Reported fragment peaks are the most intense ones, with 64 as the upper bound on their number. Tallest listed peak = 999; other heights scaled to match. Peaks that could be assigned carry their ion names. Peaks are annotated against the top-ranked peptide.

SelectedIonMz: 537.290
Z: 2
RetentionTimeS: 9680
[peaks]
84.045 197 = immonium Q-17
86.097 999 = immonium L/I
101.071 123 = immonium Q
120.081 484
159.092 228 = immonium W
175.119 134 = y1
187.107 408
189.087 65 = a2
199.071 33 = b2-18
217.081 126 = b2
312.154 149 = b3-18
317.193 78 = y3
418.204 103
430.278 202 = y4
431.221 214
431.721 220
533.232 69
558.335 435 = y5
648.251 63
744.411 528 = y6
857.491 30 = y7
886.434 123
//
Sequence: DTLWQIAAR 0.99
Explained intensity: 66% | Cleavages seen: 6 of 8 | Protein match: Motility protein fimV (fimV, Q88LE1) | Observed mass: 1072.565 Da | Residues whose order the peaks leave open: D1-T2

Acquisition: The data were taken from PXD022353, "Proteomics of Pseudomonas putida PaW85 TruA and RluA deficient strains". Sample source (organism): Pseudomonas putida KT2440. Recorded for this sample: strain: PaW85 (KT2440 isogenic); material: whole cells; genotype: wild type; medium: M9 glucose + casamino acids; time: mid-log phase. Peptides were generated by digestion with trypsin. The data come from LTQ Orbitrap XL.